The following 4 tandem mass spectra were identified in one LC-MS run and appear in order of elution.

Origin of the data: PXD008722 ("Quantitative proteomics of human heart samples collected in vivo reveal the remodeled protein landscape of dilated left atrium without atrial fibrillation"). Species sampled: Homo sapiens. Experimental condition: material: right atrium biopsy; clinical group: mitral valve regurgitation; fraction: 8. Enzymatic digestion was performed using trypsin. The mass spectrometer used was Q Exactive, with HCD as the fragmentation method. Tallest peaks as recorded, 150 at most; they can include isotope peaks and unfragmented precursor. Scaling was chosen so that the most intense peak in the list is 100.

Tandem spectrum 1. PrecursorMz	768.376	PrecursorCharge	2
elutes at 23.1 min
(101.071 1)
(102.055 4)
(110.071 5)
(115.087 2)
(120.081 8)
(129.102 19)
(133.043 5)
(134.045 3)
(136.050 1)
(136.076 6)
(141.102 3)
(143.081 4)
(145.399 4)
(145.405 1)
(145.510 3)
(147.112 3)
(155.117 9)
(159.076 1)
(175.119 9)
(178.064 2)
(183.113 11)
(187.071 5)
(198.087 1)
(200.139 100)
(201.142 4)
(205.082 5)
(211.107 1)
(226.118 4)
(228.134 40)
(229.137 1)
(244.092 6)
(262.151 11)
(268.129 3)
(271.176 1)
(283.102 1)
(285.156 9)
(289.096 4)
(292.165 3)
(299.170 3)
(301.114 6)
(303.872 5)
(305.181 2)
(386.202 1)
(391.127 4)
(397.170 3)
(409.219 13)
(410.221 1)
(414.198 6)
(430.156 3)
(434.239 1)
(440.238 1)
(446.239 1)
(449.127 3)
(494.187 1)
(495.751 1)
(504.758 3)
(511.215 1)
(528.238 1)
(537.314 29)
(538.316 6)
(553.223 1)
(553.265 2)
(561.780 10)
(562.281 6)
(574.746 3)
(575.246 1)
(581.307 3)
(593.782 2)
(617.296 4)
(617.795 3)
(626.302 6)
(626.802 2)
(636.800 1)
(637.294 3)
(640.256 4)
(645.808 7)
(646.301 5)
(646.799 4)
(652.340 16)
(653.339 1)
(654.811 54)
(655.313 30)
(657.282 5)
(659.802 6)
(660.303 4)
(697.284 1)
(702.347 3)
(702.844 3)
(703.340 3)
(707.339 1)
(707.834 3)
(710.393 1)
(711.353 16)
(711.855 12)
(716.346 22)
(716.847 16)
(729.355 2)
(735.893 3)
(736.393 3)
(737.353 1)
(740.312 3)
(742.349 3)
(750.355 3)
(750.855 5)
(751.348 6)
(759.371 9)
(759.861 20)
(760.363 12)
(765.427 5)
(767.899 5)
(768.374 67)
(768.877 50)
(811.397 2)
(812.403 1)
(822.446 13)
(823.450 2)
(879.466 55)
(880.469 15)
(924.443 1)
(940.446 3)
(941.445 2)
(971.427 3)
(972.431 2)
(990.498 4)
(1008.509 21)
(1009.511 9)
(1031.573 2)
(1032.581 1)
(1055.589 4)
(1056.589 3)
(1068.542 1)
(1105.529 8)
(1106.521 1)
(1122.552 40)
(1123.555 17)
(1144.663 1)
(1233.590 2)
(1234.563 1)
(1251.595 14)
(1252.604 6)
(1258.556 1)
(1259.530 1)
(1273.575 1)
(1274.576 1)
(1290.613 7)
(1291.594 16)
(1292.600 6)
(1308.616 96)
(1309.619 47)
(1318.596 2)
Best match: NIGENEGGIDKFSR
Estimated probability: 0.99
Peak labels: 102.055 (imm(E)); 120.081 (imm(F)); 159.076 (internal GE-CO); 175.119 (y1+); 187.071 (internal GE); 200.139 (a2+); 201.142 (a2+ iso1); 211.107 (b2-NH3+); 228.134 (b2+); 229.137 (b2+ iso1); 244.092 (internal EN); 262.151 (y2+); 268.129 (b3-NH3+); 283.102 (internal GEN-H2O); 285.156 (b3+); 301.114 (internal GEN); 386.202 (a4+); 397.170 (b4-NH3+); 409.219 (y3+); 410.221 (y3+ iso1); 414.198 (b4+); 430.156 (internal GENE); 440.238 (y8++); 495.751 (y9-H2O++); 504.758 (y9++); 511.215 (b5-NH3+); 528.238 (b5+); 537.314 (y4+); 538.316 (y4+ iso1); 553.265 (y10-NH3++); 561.780 (y10++); 562.281 (y10++ iso1); 617.296 (y11-H2O++); 617.795 (y11-H2O++ iso1); 626.302 (y11++); 626.802 (y11++ iso1); 640.256 (b6-NH3+); 645.808 (y12-H2O++); 646.301 (y12-NH3++); 646.799 (y12-NH3++ iso1); 652.340 (y5+); 653.339 (y5+ iso1); 654.811 (y12++); 655.313 (y12++ iso1); 657.282 (b6+); 697.284 (b7-NH3+); 702.347 (y13-H2O++); 702.844 (y13-NH3++); 703.340 (y13-NH3++ iso1); 711.353 (y13++); 711.855 (y13++ iso1); 759.371 (precursor-H2O++); 759.861 (precursor-NH3++); 760.363 (precursor-NH3++ iso1); 765.427 (y6+); 768.374 (precursor++); 768.877 (precursor++ iso1); 822.446 (y7+); 823.450 (y7+ iso1); 879.466 (y8+); 880.469 (y8+ iso1); 990.498 (y9-H2O+); 1008.509 (y9+); 1009.511 (y9+ iso1); 1105.529 (y10-NH3+); 1122.552 (y10+); 1123.555 (y10+ iso1); 1233.590 (y11-H2O+); 1234.563 (y11-NH3+); 1251.595 (y11+); 1252.604 (y11+ iso1); 1290.613 (y12-H2O+); 1291.594 (y12-NH3+); 1292.600 (y12-NH3+ iso1); 1308.616 (y12+); 1309.619 (y12+ iso1)

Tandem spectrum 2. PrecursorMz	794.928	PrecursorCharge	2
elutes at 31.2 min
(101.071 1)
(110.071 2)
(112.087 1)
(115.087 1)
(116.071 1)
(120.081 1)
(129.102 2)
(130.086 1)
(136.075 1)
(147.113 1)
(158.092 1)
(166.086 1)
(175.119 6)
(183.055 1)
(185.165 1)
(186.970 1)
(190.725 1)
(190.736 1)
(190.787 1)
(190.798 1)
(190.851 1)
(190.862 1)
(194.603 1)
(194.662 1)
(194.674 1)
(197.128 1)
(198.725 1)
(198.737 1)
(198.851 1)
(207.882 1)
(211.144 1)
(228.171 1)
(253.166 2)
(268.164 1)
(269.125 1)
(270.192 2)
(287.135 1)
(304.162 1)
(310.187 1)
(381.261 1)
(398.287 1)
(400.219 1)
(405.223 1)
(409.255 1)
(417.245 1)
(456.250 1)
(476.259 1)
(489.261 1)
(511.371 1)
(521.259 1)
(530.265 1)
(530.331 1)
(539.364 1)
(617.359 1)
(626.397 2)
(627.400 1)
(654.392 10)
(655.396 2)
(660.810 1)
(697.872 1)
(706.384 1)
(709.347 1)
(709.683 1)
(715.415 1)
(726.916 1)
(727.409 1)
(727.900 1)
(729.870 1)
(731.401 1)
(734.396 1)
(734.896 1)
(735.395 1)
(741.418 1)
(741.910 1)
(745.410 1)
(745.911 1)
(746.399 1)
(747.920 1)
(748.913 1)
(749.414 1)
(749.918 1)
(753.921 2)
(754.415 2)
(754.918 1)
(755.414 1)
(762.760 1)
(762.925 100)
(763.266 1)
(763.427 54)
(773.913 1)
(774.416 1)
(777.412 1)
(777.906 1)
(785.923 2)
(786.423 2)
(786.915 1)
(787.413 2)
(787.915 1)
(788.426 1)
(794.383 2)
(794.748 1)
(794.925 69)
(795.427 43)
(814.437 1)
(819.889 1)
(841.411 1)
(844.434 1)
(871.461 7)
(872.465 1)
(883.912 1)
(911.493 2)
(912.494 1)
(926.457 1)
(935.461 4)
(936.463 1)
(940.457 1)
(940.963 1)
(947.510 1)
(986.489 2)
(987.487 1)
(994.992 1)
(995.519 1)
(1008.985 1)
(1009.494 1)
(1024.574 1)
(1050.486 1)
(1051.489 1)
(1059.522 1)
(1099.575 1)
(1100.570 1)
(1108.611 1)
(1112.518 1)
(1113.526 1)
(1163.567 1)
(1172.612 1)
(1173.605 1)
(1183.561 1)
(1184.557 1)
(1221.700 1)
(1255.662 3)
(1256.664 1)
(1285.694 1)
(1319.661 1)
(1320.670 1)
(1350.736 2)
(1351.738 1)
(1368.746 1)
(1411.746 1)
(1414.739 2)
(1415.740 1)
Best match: IRGVIDM(ox)GNSLIER
Estimated probability: 0.90
Peak labels: 112.087 (imm(R-NH3)); 158.092 (y1-NH3+); 175.119 (y1+); 253.166 (b2-NH3+); 270.192 (b2+); 287.135 (y2-NH3+); 304.162 (y2+); 310.187 (b3-NH3+); 400.219 (y3-NH3+); 409.255 (b4-NH3+); 417.245 (y3+); 511.371 (a5+); 521.259 (b10-H2O++); 530.265 (b10++); 530.331 (y4+); 539.364 (b5+); 617.359 (y5+); 626.397 (a6+); 627.400 (a6+ iso1); 654.392 (b6+); 655.396 (b6+ iso1); 729.870 (y13-NH3++); 731.401 (y6+); 762.925 (precursor-CH4SO++); 763.427 (precursor-CH4SO++ iso1); 785.923 (precursor-H2O++); 786.423 (precursor-H2O++ iso1); 794.925 (precursor++); 795.427 (precursor++ iso1); 871.461 (y8-CH4SO+); 872.465 (y8-CH4SO+ iso1); 935.461 (y8+); 936.463 (y8+ iso1); 986.489 (y9-CH4SO+); 987.487 (y9-CH4SO+ iso1); 1050.486 (y9+); 1051.489 (y9+ iso1); 1059.522 (b10+); 1099.575 (y10-CH4SO+); 1100.570 (y10-CH4SO+ iso1); 1108.611 (b11-CH4SO+); 1163.567 (y10+); 1172.612 (b11+); 1173.605 (b11+ iso1); 1221.700 (b12-CH4SO+); 1255.662 (y12-CH4SO+); 1256.664 (y12-CH4SO+ iso1); 1285.694 (b12+); 1319.661 (y12+); 1320.670 (y12+ iso1); 1350.736 (b13-CH4SO+); 1351.738 (b13-CH4SO+ iso1); 1414.739 (b13+); 1415.740 (b13+ iso1)

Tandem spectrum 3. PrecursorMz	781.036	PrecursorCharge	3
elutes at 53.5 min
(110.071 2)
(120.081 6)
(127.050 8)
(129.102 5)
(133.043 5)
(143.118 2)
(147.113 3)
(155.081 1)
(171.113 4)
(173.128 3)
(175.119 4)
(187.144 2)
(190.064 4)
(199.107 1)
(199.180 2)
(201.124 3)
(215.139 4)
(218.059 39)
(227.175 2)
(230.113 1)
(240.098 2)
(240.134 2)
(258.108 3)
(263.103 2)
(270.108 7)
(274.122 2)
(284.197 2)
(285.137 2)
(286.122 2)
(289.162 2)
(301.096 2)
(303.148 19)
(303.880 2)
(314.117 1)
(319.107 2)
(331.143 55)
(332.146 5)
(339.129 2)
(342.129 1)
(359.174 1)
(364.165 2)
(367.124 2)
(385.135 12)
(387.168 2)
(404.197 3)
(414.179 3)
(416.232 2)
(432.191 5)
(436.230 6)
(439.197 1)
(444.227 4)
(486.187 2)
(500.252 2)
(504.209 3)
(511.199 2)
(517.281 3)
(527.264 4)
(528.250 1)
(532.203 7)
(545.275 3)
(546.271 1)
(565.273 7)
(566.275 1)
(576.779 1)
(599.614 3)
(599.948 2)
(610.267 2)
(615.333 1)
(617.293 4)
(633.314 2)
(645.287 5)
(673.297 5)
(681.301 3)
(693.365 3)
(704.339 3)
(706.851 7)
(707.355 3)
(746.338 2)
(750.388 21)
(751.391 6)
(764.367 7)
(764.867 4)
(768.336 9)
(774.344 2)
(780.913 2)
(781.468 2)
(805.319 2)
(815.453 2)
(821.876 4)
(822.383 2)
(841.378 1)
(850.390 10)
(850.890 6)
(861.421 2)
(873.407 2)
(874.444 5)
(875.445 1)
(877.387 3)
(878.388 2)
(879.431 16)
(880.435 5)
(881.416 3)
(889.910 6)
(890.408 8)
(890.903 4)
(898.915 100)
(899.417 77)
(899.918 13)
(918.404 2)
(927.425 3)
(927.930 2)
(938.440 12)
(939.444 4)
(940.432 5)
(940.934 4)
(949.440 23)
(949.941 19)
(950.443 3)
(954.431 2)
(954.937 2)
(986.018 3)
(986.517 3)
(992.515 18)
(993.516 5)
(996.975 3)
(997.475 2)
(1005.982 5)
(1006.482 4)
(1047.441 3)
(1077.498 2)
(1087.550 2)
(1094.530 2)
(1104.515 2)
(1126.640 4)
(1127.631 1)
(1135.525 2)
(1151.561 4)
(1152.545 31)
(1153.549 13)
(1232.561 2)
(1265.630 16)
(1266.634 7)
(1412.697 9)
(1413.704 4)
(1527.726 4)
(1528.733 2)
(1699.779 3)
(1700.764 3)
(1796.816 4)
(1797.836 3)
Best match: C(cam)GILTPGDDFLC(cam)LEGKEFNR
Estimated probability: 0.99
Peak labels: 120.081 (imm(F)); 133.043 (a1+); 143.118 (internal GI-CO); 155.081 (internal PG); 171.113 (internal GI); 175.119 (y1+); 187.144 (internal LT-CO); 190.064 (a2+); 199.107 (internal TP); 199.180 (internal IL-CO); 215.139 (internal LT); 218.059 (b2+); 227.175 (internal IL); 263.103 (internal DF); 270.108 (internal PGD); 274.122 (internal LC(cam)); 284.197 (internal GIL); 289.162 (y2+); 303.148 (a3+); 331.143 (b3+); 332.146 (b3+ iso1); 385.135 (internal PGDD); 416.232 (a4+); 436.230 (y3+); 444.227 (b4+); 517.281 (a5+); 527.264 (b5-H2O+); 532.203 (internal PGDDF); 545.275 (b5+); 565.273 (y4+); 566.275 (y4+ iso1); 576.779 (y9++); 633.314 (y10++); 645.287 (internal PGDDFL); 693.365 (y5+); 706.851 (y11++); 707.355 (y11++ iso1); 750.388 (y6+); 751.391 (y6+ iso1); 764.367 (y12++); 764.867 (y12++ iso1); 821.876 (y13++); 822.383 (y13++ iso1); 841.378 (y14-H2O++); 850.390 (y14++); 850.890 (y14++ iso1); 861.421 (y7-H2O+); 879.431 (y7+); 880.435 (y7+ iso1); 889.910 (y15-H2O++); 890.408 (y15-NH3++); 890.903 (y15-NH3++ iso1); 898.915 (y15++); 899.417 (y15++ iso1); 899.918 (y15++ iso2); 940.432 (y16-H2O++); 940.934 (y16-H2O++ iso1); 949.440 (y16++); 949.941 (y16++ iso1); 950.443 (y16++ iso2); 992.515 (y8+); 993.516 (y8+ iso1); 996.975 (y17-H2O++); 997.475 (y17-H2O++ iso1); 1005.982 (y17++); 1006.482 (y17++ iso1); 1135.525 (y9-NH3+); 1152.545 (y9+); 1153.549 (y9+ iso1); 1265.630 (y10+); 1266.634 (y10+ iso1); 1412.697 (y11+); 1413.704 (y11+ iso1); 1527.726 (y12+); 1528.733 (y12+ iso1); 1699.779 (y14+); 1796.816 (y15+)

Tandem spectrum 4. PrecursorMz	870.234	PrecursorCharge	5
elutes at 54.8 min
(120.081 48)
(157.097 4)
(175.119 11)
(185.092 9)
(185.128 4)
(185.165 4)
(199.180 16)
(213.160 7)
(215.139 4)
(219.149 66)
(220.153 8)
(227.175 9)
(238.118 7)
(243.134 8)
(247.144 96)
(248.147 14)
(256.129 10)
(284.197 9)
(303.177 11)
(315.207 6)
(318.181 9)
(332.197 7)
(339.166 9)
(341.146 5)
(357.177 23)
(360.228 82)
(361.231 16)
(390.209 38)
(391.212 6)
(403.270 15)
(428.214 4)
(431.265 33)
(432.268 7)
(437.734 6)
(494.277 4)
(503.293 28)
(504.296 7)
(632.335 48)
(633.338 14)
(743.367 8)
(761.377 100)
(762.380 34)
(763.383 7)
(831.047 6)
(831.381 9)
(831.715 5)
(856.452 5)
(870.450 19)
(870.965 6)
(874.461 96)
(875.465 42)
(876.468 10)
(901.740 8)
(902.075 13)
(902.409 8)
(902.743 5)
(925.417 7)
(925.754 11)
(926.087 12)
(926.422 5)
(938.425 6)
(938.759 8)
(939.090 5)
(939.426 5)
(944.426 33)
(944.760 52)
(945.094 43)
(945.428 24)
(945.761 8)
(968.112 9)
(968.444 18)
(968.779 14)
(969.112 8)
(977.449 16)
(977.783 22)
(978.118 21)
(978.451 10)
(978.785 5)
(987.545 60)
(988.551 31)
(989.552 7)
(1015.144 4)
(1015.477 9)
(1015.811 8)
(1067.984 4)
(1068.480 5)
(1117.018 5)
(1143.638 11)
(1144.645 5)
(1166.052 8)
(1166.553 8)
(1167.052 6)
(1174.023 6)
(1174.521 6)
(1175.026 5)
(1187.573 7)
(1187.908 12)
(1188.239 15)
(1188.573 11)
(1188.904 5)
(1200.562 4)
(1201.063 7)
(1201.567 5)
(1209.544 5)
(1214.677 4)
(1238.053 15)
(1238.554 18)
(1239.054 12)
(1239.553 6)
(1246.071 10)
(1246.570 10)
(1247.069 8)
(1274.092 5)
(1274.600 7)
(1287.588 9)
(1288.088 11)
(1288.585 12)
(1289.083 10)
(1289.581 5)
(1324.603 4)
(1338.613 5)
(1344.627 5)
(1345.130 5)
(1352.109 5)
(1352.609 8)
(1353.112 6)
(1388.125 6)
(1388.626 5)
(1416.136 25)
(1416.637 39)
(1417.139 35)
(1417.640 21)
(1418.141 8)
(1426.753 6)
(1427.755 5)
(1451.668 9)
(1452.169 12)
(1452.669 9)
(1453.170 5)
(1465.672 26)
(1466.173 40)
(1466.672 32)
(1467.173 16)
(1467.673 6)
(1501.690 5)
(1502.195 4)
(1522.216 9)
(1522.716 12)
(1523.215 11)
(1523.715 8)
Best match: FVLAPSATPAEAFIQHDETRDHVEVC(cam)PDAGVIIEELSQR
Estimated probability: 0.90
Peak labels: 120.081 (imm(F)); 157.097 (internal GV); 175.119 (y1+); 185.092 (internal PS); 185.128 (internal LA); 185.165 (internal VL-CO); 199.180 (internal II-CO); 213.160 (internal VL); 215.139 (internal IE-CO); 219.149 (a2+); 220.153 (a2+ iso1); 227.175 (internal II); 238.118 (internal APS-H2O); 243.134 (internal IE); 247.144 (b2+); 248.147 (b2+ iso1); 256.129 (internal APS); 284.197 (internal VLA); 303.177 (y2+); 332.197 (internal AFI); 341.146 (internal PDAG); 357.177 (internal PSAT); 360.228 (b3+); 361.231 (b3+ iso1); 390.209 (y3+); 391.212 (y3+ iso1); 403.270 (a4+); 431.265 (b4+); 432.268 (b4+ iso1); 437.734 (y7++); 494.277 (y8++); 503.293 (y4+); 504.296 (y4+ iso1); 632.335 (y5+); 633.338 (y5+ iso1); 743.367 (y6-H2O+); 761.377 (y6+); 762.380 (y6+ iso1); 763.383 (y6+ iso2); 856.452 (y7-H2O+); 874.461 (y7+); 875.465 (y7+ iso1); 876.468 (y7+ iso2); 987.545 (y8+); 988.551 (y8+ iso1); 989.552 (y8+ iso2); 1143.638 (y10+); 1144.645 (y10+ iso1); 1187.573 (y31+++); 1187.908 (y31+++ iso1); 1188.239 (y31+++ iso2); 1188.573 (y31+++ iso3); 1214.677 (y11+); 1426.753 (y13+); 1427.755 (y13+ iso1)